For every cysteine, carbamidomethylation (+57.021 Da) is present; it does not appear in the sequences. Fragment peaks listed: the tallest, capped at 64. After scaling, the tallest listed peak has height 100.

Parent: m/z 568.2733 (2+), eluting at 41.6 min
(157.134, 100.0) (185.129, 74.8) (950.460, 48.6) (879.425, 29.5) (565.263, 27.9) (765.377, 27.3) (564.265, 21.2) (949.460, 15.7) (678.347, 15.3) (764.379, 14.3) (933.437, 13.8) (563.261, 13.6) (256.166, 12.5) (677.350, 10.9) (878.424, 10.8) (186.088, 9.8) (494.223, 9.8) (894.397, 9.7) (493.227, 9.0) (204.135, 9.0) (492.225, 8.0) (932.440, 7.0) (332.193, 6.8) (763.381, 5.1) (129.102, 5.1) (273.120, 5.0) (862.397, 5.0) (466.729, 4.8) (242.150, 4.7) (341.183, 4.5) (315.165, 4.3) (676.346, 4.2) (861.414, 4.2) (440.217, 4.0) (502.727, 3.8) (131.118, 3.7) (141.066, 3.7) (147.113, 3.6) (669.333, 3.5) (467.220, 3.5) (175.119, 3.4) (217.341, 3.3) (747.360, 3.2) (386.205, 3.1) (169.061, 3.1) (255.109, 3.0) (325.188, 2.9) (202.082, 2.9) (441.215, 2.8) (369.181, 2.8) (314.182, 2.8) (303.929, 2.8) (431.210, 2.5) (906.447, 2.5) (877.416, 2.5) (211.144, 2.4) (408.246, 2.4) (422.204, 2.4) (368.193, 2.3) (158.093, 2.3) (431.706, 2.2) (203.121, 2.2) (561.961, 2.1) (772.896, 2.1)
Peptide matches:
  IQEAEENFR (0.90)
Error: +1.3 ppm
Intensity explained: 8%
Bonds covered: 3 of 8
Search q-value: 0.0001
From protein: Tetratricopeptide repeat protein 39A (Ttc39a, A2ACP1)
Neutral mass: 1134.532 Da
Order not fixed by the main ion series: I1-Q2, E3-E5, E6-F8
Fragment annotation:
565.26 y4
894.40 y7
242.15 b2
502.73 y8-H2O 2+
175.12 y1
158.09 y1-NH3

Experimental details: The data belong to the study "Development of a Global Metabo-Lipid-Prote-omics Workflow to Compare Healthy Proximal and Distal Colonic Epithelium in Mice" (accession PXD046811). Material from Mus musculus was analysed. Experimental condition: genotype: wild type; health: healthy. Digest: trypsin. Acquisition details: instrument Q Exactive HF-X, fragmentation HCD.